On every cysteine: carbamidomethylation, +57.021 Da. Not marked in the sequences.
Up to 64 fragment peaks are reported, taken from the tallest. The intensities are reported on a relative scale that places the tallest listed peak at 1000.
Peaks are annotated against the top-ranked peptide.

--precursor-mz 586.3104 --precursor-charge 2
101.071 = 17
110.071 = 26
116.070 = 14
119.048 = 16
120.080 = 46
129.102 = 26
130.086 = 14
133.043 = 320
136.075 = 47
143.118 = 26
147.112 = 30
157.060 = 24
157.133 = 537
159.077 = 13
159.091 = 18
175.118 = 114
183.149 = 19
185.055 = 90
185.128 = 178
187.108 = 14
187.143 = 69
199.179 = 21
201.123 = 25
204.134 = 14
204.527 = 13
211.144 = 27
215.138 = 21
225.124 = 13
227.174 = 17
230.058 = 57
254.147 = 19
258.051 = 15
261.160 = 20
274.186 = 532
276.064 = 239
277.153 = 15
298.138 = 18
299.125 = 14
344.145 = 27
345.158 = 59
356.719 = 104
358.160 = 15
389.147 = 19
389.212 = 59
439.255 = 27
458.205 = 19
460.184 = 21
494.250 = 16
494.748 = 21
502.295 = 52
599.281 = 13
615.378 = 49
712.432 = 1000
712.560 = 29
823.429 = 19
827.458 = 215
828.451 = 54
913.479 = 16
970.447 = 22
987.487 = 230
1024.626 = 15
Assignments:
  712.432 y(6)
  157.133 a(2)
  274.186 y(2)
  133.043 immonium C(cam)
  276.064 internal CD
  987.487 y(8)
  827.458 y(7)
  185.128 b(2)
  175.118 y(1)
  356.719 y(6)²⁺
  389.212 y(3)
  345.158 b(3)
  502.295 y(4)
  615.378 y(5)
  439.255 internal DPLI
  211.144 internal PL
  460.184 b(4)
  199.179 internal LI-CO
  183.149 internal PL-CO
  389.147 internal LCD
  227.174 internal LI
  494.250 y(8)²⁺
Likeliest peptide: ALCDPLIDVR
Match confidence: 0.99
Mods: only the fixed ones; Chemical formula: C50H86N14O16S; Cleavages seen: 8 of 9; Protein match: eIF-2-alpha kinase activator GCN1 (gcn1, Q54WR2); Location: 2014-2023; Taxon: Dictyostelium discoideum; Observed mass: 1170.606 Da; Residues the ladder does not order: A1-L2

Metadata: Species listed for the study: Dictyostelium discoideum and Salmonella enterica subsp. enterica serovar Typhimurium str. 14028S. Experimental condition: fraction: gel slice 2. Proteins were digested with trypsin. The instrument was Q Exactive, and the fragmentation method was HCD.